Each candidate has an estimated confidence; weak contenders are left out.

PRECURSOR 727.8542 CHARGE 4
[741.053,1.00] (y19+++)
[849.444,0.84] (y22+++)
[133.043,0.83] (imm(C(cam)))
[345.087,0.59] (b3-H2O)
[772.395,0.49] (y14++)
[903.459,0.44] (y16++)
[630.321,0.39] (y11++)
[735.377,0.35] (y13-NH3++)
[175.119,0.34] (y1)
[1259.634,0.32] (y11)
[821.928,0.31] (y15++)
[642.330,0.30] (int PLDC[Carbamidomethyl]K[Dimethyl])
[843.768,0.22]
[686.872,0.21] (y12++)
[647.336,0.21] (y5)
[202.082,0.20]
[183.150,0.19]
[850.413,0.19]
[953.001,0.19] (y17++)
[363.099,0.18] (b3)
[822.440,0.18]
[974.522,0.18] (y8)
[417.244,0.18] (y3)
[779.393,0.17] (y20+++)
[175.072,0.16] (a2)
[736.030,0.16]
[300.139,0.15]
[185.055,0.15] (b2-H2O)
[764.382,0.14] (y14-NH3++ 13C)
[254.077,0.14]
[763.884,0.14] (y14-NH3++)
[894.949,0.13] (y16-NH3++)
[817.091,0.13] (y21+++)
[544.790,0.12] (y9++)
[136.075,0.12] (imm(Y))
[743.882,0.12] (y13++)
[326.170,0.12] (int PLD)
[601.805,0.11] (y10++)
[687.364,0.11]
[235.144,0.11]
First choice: DSC[Carbamidomethyl]PLDC[Carbamidomethyl]K[Dimethyl]VYVGNLGNNGNK[Dimethyl]TELER
ID confidence: 0.85
Mods: carbamidomethylation on C3, carbamidomethylation on C7, dimethylation on K8 and dimethylation on K20; Monoisotopic mass: 2907.3855 Da; Precursor error: +0.8 ppm; Cleavages seen: 17 of 24; From protein: Serine/arginine-rich splicing factor 3 (Srsf3, P84104); Location: 4-28; Organism: Mus musculus; Neutral mass: 2907.388 Da; Order not fixed by the main ion series: D1-C3, C7-K8, G18-K20, T21-E22, L23-E24

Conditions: The sample was sourced from Mus musculus. Sample conditions: strain: C57BL/6; material: primary cortical neurons (embryonic, 7 days in vitro); medium: neurobasal medium with B27; extract: N-terminal peptide enrichment (TAILS); fraction: fraction 2. The protein sample was treated with trypsin for digestion. Instrument and fragmentation method: LTQ Orbitrap, HCD.